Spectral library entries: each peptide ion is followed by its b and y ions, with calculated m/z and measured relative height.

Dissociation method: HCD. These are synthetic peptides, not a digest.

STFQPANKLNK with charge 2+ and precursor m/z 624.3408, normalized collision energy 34
147.113 (5.13)[y1+] 189.087 (11.57)[b2+] 261.156 (7.86)[y2+] 336.155 (3.61)[b3+] 374.240 (3.99)[y3+] 392.737 (6.47)[y7++]
456.767 (0.63)[y8++] 464.214 (3.08)[b4+] 502.335 (3.99)[y4+] 530.301 (1.72)[y9++] 580.825 (0.89)[y10++] 616.378 (5.24)[y5+]
687.415 (6.83)[y6+] 746.347 (0.45)[b7+] 784.468 (100.00)[y7+] 912.526 (3.42)[y8+] 987.526 (1.69)[b9+] 1059.595 (5.12)[y9+]
1101.569 (0.70)[b10+]

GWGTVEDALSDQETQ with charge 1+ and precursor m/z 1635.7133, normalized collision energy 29
248.124 (31.98)[y2+] 402.177 (20.48)[b4+] 501.246 (24.96)[b5+] 505.225 (17.77)[y4+] 630.288 (30.98)[b6+] 707.284 (42.63)[y6+]
745.315 (46.63)[b7+] 816.352 (72.51)[b8+] 820.368 (80.71)[y7+] 891.405 (51.76)[y8+] 929.436 (100.00)[b9+] 1016.468 (48.00)[b10+]
1131.495 (70.80)[b11+] 1259.554 (38.79)[b12+] 1388.596 (68.65)[b13+] 1392.613 (33.76)[y13+] 1489.644 (29.93)[b14+]

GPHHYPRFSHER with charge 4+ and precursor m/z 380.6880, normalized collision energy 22
155.081 (5.77)[b2+] 175.119 (4.22)[y1+] 215.103 (2.83)[b4++] 292.140 (5.80)[b3+] 296.635 (9.12)[b5++] 304.162 (14.21)[y2+]
310.163 (6.70)[y7+++] 364.518 (12.88)[y8+++] 406.197 (6.68)[b10+++] 410.204 (54.35)[y9+++] 429.199 (7.53)[b4+] 455.890 (100.00)[y10+++]
464.741 (50.63)[y7++] 488.241 (8.81)[y11+++] 540.262 (5.75)[b9++] 546.273 (18.25)[y8++] 614.802 (11.52)[y9++]

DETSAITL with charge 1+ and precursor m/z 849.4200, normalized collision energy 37
132.102 (2.03)[y1+] 233.150 (16.72)[y2+] 245.077 (100.00)[b2+] 346.124 (31.57)[b3+] 433.157 (4.18)[b4+] 504.194 (9.22)[b5+]